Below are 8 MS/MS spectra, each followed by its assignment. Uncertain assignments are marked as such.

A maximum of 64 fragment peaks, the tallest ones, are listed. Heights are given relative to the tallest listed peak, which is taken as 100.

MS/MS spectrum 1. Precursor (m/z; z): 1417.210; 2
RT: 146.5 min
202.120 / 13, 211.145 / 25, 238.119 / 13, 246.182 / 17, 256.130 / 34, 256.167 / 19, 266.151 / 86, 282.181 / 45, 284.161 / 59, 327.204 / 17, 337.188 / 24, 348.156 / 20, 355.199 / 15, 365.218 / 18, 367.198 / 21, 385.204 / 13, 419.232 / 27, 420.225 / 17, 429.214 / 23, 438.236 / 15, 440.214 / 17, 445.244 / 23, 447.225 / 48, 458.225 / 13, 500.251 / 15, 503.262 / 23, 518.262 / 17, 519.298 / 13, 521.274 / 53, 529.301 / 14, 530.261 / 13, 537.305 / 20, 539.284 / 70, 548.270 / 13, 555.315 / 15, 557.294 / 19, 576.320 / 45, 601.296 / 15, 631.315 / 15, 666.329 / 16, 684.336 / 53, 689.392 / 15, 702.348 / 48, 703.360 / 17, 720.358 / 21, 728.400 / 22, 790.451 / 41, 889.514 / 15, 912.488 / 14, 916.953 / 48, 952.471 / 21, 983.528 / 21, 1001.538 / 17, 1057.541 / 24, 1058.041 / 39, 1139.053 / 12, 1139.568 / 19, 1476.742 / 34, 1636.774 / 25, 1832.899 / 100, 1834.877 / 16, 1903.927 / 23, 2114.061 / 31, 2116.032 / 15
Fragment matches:
y2 +VK 246.182
y4 +C(cam)L 519.298
y5 +G 576.320
y7 +TL 790.451
y8 +V 889.514
y15 1476.742
y16 +C(cam) 1636.774
y18 +PV 1832.899
y18(2+) 916.953
y19 +A 1903.927
y19(2+) 952.471
y21 +PL 2114.061
y21(2+) 1057.541
b5 458.225
b6 +V 557.294
b7 +Y 720.358
b10 +PLA 1001.538
b3-H2O 256.130
b5-H2O 440.214
b6-H2O 539.284
b7-H2O 702.348
b9-H2O 912.488
b10-H2O 983.528
a6 529.301
int. PL 211.145
int. PSV-H2O 266.151
int. PLA 282.181
int. PSV 284.161
int. APSV 355.199
int. YPLA 445.244
int. PSVY 447.225
y21(2+) 13C 1058.041
Candidate: TTAPSVYPLAPVC(cam)GD(-h2o)TTGSSVTLGC(cam)LVK 10% or TTAPSVYPLAPVC(cam)GDTTGSS(-h2o)VTLGC(cam)LVK 10% or TTAPSVYPLAPVC(cam)GDTTGS(-h2o)SVTLGC(cam)LVK 10% or TTAPSVYPLAPVC(cam)GDT(-h2o)TGSSVTLGC(cam)LVK 5%
The site of the modification is ambiguous.

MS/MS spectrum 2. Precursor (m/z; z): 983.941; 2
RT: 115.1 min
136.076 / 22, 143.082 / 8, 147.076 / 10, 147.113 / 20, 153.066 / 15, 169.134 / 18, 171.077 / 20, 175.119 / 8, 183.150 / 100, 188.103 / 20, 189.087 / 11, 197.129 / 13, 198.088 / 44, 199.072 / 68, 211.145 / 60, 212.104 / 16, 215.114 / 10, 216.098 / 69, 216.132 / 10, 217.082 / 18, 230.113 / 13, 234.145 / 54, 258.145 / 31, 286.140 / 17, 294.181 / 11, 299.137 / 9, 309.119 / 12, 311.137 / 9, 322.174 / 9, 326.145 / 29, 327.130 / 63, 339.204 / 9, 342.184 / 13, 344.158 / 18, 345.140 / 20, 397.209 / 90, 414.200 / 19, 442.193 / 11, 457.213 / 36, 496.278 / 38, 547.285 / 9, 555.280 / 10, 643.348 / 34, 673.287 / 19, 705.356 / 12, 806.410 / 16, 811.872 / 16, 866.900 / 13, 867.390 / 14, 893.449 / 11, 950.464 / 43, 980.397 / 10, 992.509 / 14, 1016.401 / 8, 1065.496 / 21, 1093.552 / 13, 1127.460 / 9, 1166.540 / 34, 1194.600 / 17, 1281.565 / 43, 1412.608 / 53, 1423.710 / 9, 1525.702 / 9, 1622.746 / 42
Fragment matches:
y1 +K 147.113
y2 +S 234.145
y3 +Y 397.209
y4 +V 496.278
y5 +F 643.348
y6 +Y 806.410
y7 +S 893.449
y8 +G 950.464
y9 +D 1065.496
y10 +T 1166.540
y11 +D 1281.565
y12 +M 1412.608
y13 +I 1525.702
y14 +P 1622.746
y14(2+) 811.872
b2 +NT 216.098
b3 +Q(deam) 345.140
b4 +P 442.193
b5 +I 555.280
y2-H2O 216.132
y15-H2O(2+) 867.390
b2-H2O 198.088
b2-NH3 199.072
b3-H2O 327.130
a2 188.103
a4 414.200
int. PI-CO 183.150
int. DT-CO 189.087
int. PI 211.145
int. DT 217.082
int. YF 311.137
int. PIM 342.184
int. PIMD 457.213
int. PIMDTD 673.287
imm Y 136.076
Candidate: NTQ(deam)PIMDTDGSYFVYSK 75% or N(deam)TQPIMDTDGSYFVYSK 20%
The site of the modification is ambiguous.

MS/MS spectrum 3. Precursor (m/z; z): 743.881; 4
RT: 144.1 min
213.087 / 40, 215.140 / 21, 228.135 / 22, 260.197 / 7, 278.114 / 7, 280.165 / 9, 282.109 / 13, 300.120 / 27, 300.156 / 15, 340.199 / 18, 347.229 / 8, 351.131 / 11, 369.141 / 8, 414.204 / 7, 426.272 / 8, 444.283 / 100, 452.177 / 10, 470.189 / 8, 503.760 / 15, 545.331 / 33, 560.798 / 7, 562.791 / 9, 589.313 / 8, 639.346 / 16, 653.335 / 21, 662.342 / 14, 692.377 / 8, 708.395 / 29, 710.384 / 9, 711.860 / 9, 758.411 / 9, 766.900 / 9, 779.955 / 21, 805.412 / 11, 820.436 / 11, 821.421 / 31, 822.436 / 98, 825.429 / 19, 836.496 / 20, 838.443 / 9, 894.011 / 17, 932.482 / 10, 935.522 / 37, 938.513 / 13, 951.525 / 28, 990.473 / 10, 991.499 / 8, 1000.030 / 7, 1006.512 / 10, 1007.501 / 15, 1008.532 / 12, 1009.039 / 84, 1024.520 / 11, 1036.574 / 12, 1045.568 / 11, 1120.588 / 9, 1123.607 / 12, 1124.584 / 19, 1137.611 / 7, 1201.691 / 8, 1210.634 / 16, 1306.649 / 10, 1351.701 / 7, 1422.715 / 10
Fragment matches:
y2 +LK 260.197
y3 +S 347.229
y4 +P 444.283
y5 +T 545.331
y6 +Y 708.395
y7 +N 822.436
y8 +I 935.522
y9 +T 1036.574
y10 +S 1123.607
y11 +S 1210.634
y13 +PD 1422.715
y13(2+) 711.860
y15(2+) +IN 825.429
b8 838.443
b9 +W 1024.520
b10 +I 1137.611
b12(2+) +GE 662.342
y4-H2O 426.272
y7-NH3 805.412
b7-NH3 692.377
b8-H2O 820.436
b8-NH3 821.421
b9-H2O 1006.512
b9-NH3 1007.501
b9-H2O(2+) 503.760
b10-NH3 1120.588
b10-NH3(2+) 560.798
b12-NH3 1306.649
b12-H2O(2+) 653.335
b14-H2O(2+) 766.900
int. PD 213.087
int. TI 215.140
int. IN 228.135
int. NY 278.114
int. PDS-H2O 282.109
int. PDS 300.120
int. GLE 300.156
int. PGK(cam) 340.199
int. PGK(cam)GLE 639.346
Candidate: QAPGK(cam)GLEWIGEINPDSSTINYTPSLK 65%

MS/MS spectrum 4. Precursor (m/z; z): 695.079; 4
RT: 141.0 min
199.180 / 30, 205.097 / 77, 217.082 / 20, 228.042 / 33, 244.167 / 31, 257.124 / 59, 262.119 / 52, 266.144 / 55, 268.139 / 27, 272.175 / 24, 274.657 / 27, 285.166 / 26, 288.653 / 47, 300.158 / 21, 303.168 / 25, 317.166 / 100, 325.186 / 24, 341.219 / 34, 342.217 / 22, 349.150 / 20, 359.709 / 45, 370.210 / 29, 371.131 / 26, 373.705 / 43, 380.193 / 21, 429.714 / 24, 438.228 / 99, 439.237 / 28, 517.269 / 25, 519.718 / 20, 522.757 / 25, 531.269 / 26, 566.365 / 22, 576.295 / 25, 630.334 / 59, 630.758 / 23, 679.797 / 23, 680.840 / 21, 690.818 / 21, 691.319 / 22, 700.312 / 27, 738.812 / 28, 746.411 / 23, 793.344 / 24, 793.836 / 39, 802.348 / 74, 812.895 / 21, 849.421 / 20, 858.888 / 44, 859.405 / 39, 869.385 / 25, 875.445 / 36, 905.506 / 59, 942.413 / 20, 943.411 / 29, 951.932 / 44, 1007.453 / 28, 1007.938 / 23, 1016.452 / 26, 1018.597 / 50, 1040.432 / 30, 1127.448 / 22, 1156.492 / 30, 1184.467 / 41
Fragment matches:
y15(2+) 802.348
y16(2+) +I 858.888
y17(2+) +W 951.932
y18(2+) +E 1016.452
b2 +QR 285.166
b4 +PG 439.237
b5 +H 576.295
b5(2+) 288.653
b6(2+) +G 317.166
b7 +L 746.411
b7(2+) 373.705
b8 +E 875.445
b8(2+) 438.228
b9(2+) +W 531.269
b14(2+) 812.895
y10-H2O(2+) 519.718
y15-H2O(2+) 793.344
y15-NH3(2+) 793.836
y17-NH3(2+) 943.411
y18-H2O(2+) 1007.453
y18-NH3(2+) 1007.938
b2-NH3 268.139
b8-NH3(2+) 429.714
b9-NH3(2+) 522.757
precursor-NH3(4+) 690.818
Candidate: QRPGHGLEWIGEILPGSGSTNYNEK, carrying a calcium ion in place of two protons (+37.947 Da) at an undetermined site 40%

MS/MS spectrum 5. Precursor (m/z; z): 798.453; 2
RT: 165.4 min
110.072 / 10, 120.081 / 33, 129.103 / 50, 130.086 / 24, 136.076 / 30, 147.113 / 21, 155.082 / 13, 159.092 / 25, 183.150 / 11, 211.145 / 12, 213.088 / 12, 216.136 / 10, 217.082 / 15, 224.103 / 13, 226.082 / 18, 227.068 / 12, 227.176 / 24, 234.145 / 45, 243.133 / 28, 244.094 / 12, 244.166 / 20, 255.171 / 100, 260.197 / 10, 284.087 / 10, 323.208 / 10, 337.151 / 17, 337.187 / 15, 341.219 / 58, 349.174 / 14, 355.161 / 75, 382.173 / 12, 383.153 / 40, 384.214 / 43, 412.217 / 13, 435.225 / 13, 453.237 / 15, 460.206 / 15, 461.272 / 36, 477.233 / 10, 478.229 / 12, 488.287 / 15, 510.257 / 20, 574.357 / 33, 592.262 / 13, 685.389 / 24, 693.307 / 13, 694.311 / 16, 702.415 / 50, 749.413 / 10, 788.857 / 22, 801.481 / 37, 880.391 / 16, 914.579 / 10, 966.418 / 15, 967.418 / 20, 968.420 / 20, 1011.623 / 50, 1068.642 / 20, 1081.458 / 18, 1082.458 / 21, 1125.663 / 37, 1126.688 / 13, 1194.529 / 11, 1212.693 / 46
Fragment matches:
y1 +K 147.113
y2 +L 260.197
y5 +GGS 461.272
y6 +L 574.357
y7 +Q 702.415
y8 +V 801.481
y10 +PL 1011.623
y11 +G 1068.642
y12 +G 1125.663
y13 +S 1212.693
b2 +(fo)-LL 255.171
b3 +E 384.214
y1-H2O 129.103
y1-NH3 130.086
y7-NH3 685.389
b4-H2O 453.237
b5-H2O 510.257
a2 227.176
int. LVQ 341.219
Candidate: (fo)-LLESGGPLVQLGGSLK 85%
Chemical formula: C71H122N18O23
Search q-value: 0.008
Order not shown by the fragments: L1-L2, P7-L8, G12-S14

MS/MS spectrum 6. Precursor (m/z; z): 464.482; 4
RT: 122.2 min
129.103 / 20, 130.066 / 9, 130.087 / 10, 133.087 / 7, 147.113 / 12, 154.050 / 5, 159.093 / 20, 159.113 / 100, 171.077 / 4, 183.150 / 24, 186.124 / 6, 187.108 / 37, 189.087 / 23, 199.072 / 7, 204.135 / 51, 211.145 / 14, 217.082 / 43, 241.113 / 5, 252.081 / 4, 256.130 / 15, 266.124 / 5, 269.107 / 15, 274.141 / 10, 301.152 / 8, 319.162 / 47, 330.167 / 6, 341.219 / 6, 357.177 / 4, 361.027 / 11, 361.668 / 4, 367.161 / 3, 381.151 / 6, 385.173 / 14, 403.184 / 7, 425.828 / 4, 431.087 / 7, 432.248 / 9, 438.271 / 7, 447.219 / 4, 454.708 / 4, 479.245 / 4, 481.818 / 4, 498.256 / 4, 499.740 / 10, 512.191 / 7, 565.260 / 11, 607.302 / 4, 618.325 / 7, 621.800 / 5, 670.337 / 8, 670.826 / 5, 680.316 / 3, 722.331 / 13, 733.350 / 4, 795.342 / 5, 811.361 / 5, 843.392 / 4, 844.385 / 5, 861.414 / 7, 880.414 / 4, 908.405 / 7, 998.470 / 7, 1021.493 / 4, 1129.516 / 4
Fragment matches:
y1 +K 147.113
y2 +G 204.135
y3 +N(deam) 319.162
y4 +L 432.248
y5 +W 618.325
y6 +D 733.350
y7 +Q 861.414
y8 +H 998.470
y8(2+) 499.740
y9 +M 1129.516
y9(2+) 565.260
y10(2+) +I 621.800
y11(2+) +P 670.337
y11(3+) 447.219
b2 +SV 187.108
b3 +S 274.141
b4 +E 403.184
y1-H2O 129.103
y1-NH3 130.087
y2-H2O 186.124
y5-NH3(2+) 301.152
y7-H2O 843.392
y7-NH3 844.385
b3-H2O 256.130
b4-H2O 385.173
b5-H2O 498.256
a2 159.113
int. LP-CO 183.150
int. SE-CO 189.087
int. SE-H2O 199.072
int. LP 211.145
int. SE 217.082
int. MH-CO 241.113
int. HQ 266.124
int. MH 269.107
int. SEL 330.167
int. HQD 381.151
int. PIMH 479.245
int. MHQD 512.191
int. PIMHQ 607.302
int. PIMHQD 722.331
imm W 159.093
Candidate: SVSELPIMHQDWLN(deam)GK 99%
Chemical formula: C82H127N21O26S
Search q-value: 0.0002
Order not shown by the fragments: S1-V2

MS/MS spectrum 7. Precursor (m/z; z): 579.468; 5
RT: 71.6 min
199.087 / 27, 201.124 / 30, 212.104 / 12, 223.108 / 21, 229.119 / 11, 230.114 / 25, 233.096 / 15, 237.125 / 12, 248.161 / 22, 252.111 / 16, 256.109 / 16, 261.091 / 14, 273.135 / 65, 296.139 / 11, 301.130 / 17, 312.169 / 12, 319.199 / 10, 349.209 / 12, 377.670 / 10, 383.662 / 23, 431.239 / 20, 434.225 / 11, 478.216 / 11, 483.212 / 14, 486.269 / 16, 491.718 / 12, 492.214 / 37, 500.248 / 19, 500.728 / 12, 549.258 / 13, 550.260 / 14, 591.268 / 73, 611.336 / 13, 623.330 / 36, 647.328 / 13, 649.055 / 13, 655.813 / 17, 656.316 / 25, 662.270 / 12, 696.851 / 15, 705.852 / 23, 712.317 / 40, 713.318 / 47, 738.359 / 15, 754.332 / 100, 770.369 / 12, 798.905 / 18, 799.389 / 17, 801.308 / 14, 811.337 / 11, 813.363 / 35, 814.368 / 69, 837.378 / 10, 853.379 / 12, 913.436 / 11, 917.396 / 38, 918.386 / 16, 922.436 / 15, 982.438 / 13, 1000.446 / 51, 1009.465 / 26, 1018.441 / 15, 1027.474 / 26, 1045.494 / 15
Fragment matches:
y2 +TK 248.161
y3 +T 349.209
y4 +H 486.269
y5 +H 623.330
y5(2+) 312.169
y6 +N(deam) 738.359
y11(2+) 656.316
y12(2+) +V 705.852
y14(2+) +SV 798.905
y16(2+) +SC(cam) 922.436
b2 +NW 301.130
b6 799.389
b17(2+) 1009.465
y12-H2O(2+) 696.851
y16-H2O(2+) 913.436
a2 273.135
Candidate: NWVERNSYSC(cam)SVVHEGLHN(deam)HHTTK with an M+1 precursor 55% or NWVERN(deam)SYSC(cam)SVVHEGLHN(deam)HHTTK 25%
The extra dalton could be deamidation or an isotope peak.

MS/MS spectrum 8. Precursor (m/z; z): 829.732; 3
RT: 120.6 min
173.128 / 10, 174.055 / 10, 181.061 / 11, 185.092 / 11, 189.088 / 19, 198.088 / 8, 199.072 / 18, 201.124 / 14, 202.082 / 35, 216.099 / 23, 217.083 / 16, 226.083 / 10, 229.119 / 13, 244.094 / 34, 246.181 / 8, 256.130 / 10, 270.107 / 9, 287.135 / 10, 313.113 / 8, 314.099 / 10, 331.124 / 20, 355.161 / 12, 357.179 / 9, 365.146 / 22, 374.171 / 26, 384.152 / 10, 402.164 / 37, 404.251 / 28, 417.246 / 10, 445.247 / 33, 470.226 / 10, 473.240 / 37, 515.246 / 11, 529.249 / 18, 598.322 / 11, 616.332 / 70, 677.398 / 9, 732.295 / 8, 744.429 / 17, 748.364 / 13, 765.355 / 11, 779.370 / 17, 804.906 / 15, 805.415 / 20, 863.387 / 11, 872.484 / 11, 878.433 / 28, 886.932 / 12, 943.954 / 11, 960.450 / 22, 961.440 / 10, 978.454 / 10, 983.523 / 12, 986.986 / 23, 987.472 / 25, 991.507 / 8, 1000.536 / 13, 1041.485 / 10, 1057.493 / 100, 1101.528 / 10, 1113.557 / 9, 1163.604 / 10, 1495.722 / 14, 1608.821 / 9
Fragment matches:
y2 +VK 246.181
y4 +GT 404.251
y6 +PD 616.332
y7 +K 744.429
y8 +Q 872.484
y9 +Q 1000.536
y10 +Y 1163.604
y12 +NW(diox) 1495.722
y12(2+) 748.364
y13 +L 1608.821
y13(2+) 804.906
y16(2+) +SNY 986.986
b3 +ASQ 287.135
b4 +D 402.164
b5 +I 515.246
y6-H2O 598.322
y9-NH3 983.523
y16-NH3(2+) 978.454
b3-NH3 270.107
b4-H2O 384.152
a4 374.171
int. SQD-H2O 313.113
int. SQD 331.124
int. QDI 357.179
int. SNY 365.146
int. PDGTV 470.226
Candidate: ASQDISNYLNW(diox)YQQKPDGTVK 90%
Chemical formula: C109H163N29O38
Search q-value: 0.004
Order not shown by the fragments: A1-Q3, S6-Y8, N10-W11, P16-D17, G18-T19, V20-K21

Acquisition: The proteins had been digested by trypsin. Setup: Q Exactive HF, HCD.